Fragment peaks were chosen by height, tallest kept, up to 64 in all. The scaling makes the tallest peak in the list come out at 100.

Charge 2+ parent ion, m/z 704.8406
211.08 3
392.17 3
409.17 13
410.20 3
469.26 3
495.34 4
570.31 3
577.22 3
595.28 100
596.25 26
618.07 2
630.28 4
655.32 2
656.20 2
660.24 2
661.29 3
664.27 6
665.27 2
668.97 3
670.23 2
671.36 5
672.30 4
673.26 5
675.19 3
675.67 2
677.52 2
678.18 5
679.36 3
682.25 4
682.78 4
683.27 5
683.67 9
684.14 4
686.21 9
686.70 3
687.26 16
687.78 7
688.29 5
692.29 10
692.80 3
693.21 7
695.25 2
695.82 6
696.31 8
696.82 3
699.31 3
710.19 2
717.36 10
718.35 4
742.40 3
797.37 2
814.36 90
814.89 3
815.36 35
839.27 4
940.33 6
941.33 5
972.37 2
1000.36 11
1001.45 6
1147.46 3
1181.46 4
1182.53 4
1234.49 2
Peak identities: y3 +FSR (409.17), y5 +GE (595.28), y6 +N[Deamidated] (710.19), y7 +E (839.27), y8 +T (940.33), y10 +LQ (1181.46), b4 (469.26), b5 +T (570.31), b6 +E (699.31), b7 +N[Deamidated] (814.36), b9 +GE (1000.36), b10 +F (1147.46), b11 +S (1234.49), y3-NH3 (392.17), y5-H2O (577.22), y6-H2O (692.29), b2-NH3 (211.08), b6-NH3 (682.25), b7-NH3 (797.37), a6 (671.36), precursor-H2O 2+ (695.82), y3 13C (410.20), y5 13C (596.25), b9 13C (1001.45), y10 13C (1182.53)
Possible identities:
  ARLQTEN[Deamidated]GEFSR	99%
Formula: C58H93N19O22
Precursor mass error: -5.4 ppm
Intensity explained: 61%
Backbone bonds with an ion: 8 of 11
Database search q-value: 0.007
Measured neutral mass: 1407.667 Da
Residues whose order the peaks leave open: A1-R2, L3-Q4, G8-E9

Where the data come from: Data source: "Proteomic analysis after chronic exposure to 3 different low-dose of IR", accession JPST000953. Whole-body medaka protein extracts separated by gel electrophoresis and in-gel digested. Sample conditions: organism: Oryzias latipes; material: whole body. The sample was digested using trypsin. Low-resolution MS/MS; allow 0.5 m/z on fragment masses.